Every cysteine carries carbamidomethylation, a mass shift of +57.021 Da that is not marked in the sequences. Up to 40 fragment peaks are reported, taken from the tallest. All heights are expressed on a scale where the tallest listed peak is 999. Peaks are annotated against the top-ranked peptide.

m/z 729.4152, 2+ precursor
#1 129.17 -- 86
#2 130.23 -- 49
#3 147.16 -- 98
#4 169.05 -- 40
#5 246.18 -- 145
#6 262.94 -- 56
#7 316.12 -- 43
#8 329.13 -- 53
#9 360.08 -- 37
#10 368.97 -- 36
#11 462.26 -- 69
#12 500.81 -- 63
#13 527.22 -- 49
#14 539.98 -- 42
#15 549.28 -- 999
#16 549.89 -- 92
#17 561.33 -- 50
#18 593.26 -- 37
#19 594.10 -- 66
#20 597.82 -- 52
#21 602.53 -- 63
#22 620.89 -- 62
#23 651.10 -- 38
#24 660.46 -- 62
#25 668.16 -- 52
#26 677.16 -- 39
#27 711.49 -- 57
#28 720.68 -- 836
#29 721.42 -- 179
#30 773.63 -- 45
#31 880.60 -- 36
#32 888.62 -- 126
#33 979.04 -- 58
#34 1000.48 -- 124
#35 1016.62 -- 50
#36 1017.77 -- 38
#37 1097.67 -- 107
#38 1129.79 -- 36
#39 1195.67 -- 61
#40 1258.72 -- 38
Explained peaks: 129.17 [y1-H2O] | 147.16 [y1] | 246.18 [y2] | 329.13 [b3] | 462.26 [y4] | 549.28 [b10(2+)] | 561.33 [y5] | 620.89 [y11-H2O(2+)] | 660.46 [y6] | 720.68 [precursor-H2O(2+)] | 773.63 [y7] | 880.60 [b8-NH3] | 888.62 [y8] | 1016.62 [y9] | 1017.77 [y9 13C] | 1097.67 [b10] | 1129.79 [y10] | 1195.67 [b11-NH3] | 1258.72 [y11]
Match: QAELKDIVVTDVK - confident, 99%
Molecular formula: C64H112N16O22
Monoisotopic mass: 1456.8137 Da
Share of listed intensity explained: 70%
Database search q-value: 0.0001
Protein: RNA polymerase sigma factor RpoD (rpoD, A0A2N9AYB8)
Protein's organism: Methylorubrum extorquens
Observed mass: 1456.816 Da
Order taken from the database: Q1-A2

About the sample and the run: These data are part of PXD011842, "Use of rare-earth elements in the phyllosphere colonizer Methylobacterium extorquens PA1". Sampled organism(s): Methylorubrum extorquens PA1. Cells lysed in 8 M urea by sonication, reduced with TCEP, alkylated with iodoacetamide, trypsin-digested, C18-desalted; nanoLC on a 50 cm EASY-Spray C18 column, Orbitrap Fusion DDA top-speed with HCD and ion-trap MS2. enzyme=trypsin. Instrument and fragmentation method: Orbitrap Fusion, HCD. Low-resolution MS/MS; allow 0.5 m/z on fragment masses.